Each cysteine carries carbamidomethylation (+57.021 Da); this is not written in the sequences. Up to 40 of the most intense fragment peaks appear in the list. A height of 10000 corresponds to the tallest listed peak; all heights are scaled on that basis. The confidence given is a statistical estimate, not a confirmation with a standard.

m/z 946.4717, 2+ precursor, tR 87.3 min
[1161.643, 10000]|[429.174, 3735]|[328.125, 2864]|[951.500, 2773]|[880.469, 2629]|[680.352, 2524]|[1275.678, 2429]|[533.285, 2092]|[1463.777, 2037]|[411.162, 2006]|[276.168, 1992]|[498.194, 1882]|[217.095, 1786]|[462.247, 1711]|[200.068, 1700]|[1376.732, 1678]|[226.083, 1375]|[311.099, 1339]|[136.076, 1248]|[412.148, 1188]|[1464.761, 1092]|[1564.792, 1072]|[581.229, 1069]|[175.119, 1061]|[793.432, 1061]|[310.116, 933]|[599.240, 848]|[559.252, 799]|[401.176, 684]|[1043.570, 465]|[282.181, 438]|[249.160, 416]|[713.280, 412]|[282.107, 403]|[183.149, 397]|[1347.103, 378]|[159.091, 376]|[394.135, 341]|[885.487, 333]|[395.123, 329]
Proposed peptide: [Formyl]-GNQTSTNPIASIFAWTR (confidence 80%)
Precursor neutral mass: 1890.929 Da
Peak assignments:
m/z 1161.643: y10
m/z 429.174: b4
m/z 328.125: b3
m/z 951.500: y8
m/z 880.469: y7
m/z 680.352: y5
m/z 1275.678: y11
m/z 533.285: y4
m/z 1463.777: y13
m/z 411.162: b4-18
m/z 276.168: y2
m/z 498.194: b5-18
m/z 462.247: y3
m/z 200.068: b2
m/z 1376.732: y12
m/z 311.099: b3-17
m/z 412.148: b4-17
m/z 175.119: y1
m/z 793.432: y6
m/z 310.116: b3-18
m/z 599.240: b6-18
m/z 401.176: a4
m/z 282.181: internal-PIA
m/z 713.280: b7-18
m/z 159.091: immonium W

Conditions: Taxonomy: Sordaria macrospora. The sample: genotype: wild type; medium: SWG medium. Enzymatic digestion was performed using trypsin. Fragmentation: HCD; instrument: Q Exactive HF.